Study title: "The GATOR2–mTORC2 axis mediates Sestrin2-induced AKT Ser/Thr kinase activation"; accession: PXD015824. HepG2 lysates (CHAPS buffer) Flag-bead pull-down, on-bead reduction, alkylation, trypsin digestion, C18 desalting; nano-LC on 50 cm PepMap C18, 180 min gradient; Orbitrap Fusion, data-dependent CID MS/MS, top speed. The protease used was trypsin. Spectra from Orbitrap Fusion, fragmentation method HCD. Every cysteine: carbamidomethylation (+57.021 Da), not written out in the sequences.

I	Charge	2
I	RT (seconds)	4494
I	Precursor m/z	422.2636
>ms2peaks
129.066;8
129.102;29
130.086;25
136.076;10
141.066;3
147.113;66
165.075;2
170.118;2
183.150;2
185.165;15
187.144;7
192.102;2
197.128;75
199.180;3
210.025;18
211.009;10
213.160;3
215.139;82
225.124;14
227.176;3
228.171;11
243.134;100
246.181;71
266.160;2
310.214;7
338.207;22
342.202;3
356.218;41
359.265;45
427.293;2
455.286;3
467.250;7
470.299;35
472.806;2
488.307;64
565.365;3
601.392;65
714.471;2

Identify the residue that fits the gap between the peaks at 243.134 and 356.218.
Subtraction gives 113.084, which matches the residue mass of leucine or isoleucine (L/I) (113.084).

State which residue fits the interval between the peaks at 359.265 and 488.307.
The spacing of 129.042 matches glutamate (E), whose residue mass is 129.043.

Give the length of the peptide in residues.
7 residues in total.

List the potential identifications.
1. ELLEIVK (0.99)

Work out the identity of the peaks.
147.113 is y(1)+, 246.181 is y(2)+, 359.265 is y(3)+, 488.307 is y(4)+, 601.392 is y(5)+, 714.471 is y(6)+, 243.134 is b(2)+, 356.218 is b(3)+, 129.102 is y(1)-H2O+, 130.086 is y(1)-NH3+, 228.171 is y(2)-H2O+, 470.299 is y(4)-H2O+, 225.124 is b(2)-H2O+, 338.207 is b(3)-H2O+, 467.250 is b(4)-H2O+, 215.139 is a(2)+, 185.165 is internal IV-CO, 199.180 is internal LL-CO, 213.160 is internal IV, 227.176 is internal LL, 342.202 is internal EIV, 455.286 is internal LEIV

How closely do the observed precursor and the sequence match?
Calc. m/z 422.2629, error +1.6 ppm.

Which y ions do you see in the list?
y1, y2, y3, y4, y5 and y6.

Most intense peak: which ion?
The signal at m/z 243.134 is annotated b(2)+: the first 2 residues (EL), charge 1+.

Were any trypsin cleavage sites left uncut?
None.